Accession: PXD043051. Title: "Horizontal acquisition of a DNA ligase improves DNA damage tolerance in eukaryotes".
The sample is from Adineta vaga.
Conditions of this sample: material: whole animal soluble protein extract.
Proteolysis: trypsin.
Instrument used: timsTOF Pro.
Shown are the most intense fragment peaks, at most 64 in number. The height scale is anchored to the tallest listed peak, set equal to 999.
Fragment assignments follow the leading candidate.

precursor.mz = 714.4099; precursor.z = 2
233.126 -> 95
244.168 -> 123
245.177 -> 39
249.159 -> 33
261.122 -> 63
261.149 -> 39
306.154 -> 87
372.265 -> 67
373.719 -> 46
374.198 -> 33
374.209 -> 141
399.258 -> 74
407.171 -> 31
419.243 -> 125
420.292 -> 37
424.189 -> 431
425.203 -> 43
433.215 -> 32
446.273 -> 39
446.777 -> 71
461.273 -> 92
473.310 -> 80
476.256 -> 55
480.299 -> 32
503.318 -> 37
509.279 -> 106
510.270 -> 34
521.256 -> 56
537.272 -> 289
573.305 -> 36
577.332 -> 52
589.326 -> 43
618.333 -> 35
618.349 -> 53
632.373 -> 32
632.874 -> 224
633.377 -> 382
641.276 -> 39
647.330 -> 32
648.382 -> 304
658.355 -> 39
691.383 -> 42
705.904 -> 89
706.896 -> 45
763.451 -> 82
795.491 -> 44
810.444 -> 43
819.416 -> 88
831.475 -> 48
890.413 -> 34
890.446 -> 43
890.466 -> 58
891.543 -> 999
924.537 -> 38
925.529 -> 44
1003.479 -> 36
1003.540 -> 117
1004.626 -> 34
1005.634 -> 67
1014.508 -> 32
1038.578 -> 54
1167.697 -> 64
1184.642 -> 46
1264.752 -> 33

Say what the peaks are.
y2: 244.168
y3: 372.265
y4: 473.310
y8: 891.543
y8^2+: 446.273
y9: 1004.626
y10: 1167.697
y11: 1264.752
y11^2+: 632.874
b2: 261.122
b3: 424.189
b4: 537.272
b10: 1184.642
a2: 233.126
a4: 509.279
precursor-NH3^2+: 705.904
int PAH: 306.154
int PYI: 374.209
int IPAH: 419.243
int PAHITK: 648.382

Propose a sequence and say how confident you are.
YPYIPAHITKPK [99%]